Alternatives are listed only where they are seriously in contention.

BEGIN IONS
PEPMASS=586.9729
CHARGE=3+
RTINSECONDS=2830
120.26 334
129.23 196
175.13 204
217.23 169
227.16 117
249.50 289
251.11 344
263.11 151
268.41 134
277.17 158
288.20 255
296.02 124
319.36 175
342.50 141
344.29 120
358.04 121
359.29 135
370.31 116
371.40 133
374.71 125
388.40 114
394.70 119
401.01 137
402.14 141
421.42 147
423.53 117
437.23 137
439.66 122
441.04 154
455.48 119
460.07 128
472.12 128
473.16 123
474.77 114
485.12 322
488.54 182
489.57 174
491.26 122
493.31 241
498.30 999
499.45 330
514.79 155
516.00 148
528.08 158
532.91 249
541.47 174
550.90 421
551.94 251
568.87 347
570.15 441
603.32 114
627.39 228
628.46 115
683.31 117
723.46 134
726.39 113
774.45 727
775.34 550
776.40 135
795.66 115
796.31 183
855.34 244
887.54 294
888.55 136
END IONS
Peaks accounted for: 175.13 -> y1+; 288.20 -> y2+; 498.30 -> y4+; 627.39 -> y5+; 774.45 -> y6+; 887.54 -> y7+; 493.31 -> b10++; 485.12 -> b5-NH3+; 120.26 -> immonium F; 499.45 -> y4+ 13C; 628.46 -> y5+ 13C; 888.55 -> y7+ 13C
Best candidate: NGTDNIGAEIFEPLIR
Confidence: near certain
Modified residues: none
Calculated monoisotopic mass: 1757.8948 Da
Bonds covered: 6 of 15
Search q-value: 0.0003

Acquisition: Source organism: Arabidopsis thaliana. Sample conditions: treatment: CLE45 peptide; material: seedlings; dose: 20 nM; time: 2 h treatment; extract: anti-GFP immunoprecipitate, MAKR5 gel band 60-100 kDa. Proteins were cut into peptides with trypsin. Analysis was carried out on Orbitrap Fusion. The fragment scans are low resolution (about ±0.5 m/z).